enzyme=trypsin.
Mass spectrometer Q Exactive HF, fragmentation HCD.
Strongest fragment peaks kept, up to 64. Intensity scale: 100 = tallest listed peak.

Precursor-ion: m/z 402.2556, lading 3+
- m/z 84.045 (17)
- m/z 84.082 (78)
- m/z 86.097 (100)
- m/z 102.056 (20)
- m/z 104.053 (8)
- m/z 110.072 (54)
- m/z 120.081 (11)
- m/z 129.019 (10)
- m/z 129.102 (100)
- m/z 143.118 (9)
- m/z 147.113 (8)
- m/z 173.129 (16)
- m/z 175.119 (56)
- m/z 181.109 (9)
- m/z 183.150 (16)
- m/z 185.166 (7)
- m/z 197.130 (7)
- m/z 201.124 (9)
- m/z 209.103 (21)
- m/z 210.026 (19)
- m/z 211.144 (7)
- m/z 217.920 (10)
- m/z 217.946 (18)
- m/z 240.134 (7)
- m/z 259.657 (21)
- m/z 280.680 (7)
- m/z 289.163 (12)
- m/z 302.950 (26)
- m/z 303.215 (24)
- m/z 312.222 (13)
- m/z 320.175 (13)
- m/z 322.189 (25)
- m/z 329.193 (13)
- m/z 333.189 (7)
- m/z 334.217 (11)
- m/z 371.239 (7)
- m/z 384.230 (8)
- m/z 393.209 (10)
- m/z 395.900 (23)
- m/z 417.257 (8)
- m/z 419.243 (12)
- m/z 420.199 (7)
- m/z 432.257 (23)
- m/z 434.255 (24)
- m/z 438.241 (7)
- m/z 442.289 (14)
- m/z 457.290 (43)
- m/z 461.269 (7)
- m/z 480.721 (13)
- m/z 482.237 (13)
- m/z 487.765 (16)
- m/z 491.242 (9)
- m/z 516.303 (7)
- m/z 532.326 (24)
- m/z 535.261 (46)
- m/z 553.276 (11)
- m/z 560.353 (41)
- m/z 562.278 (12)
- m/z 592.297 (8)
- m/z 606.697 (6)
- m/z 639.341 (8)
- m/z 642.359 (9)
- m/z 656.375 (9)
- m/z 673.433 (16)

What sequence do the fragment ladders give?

The precursor m/z of 402.2556 at charge 3+ translates to a neutral mass of 1203.745 Da.

y ions, from the C-terminus, starting at water plus a proton (19.018):
y1 175.119: +156.101 = R
y2 303.215: +128.096 = K
y3 432.257: +129.042 = E
y4 560.353: +128.096 = K
y5 673.433: +113.080 = L/I
The last y ion falls 531.32 short of MH+, which corresponds to an open gap

b series, read from the N-terminus, starting from a proton (1.007):
b2 209.103: +208.096 = a mass that would fit A + H
b3 322.189: +113.086 = L/I
b4 419.243: +97.054 = P
b5 532.326: +113.083 = L/I

What the steps support is {208.096}LPLLKEKR; they leave the rest open. Read L as L or I.

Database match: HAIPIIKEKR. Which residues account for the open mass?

Gap 208.096 -> HA (208.096)
Calculated mass 1203.745 Da; observed 1203.745 Da.

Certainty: 0.99
Identified fragments:
  86.10 imm L/I
  84.08 imm K-NH3
  175.12 y1
  110.07 imm H
  560.35 y4
  322.19 b3
  532.33 b5
  303.22 y2
  432.26 y3
  209.10 b2
  102.06 imm E
  84.05 imm E-H2O
  673.43 y5
  442.29 y7^2+
  419.24 b4
  181.11 a2
  280.68 y4^2+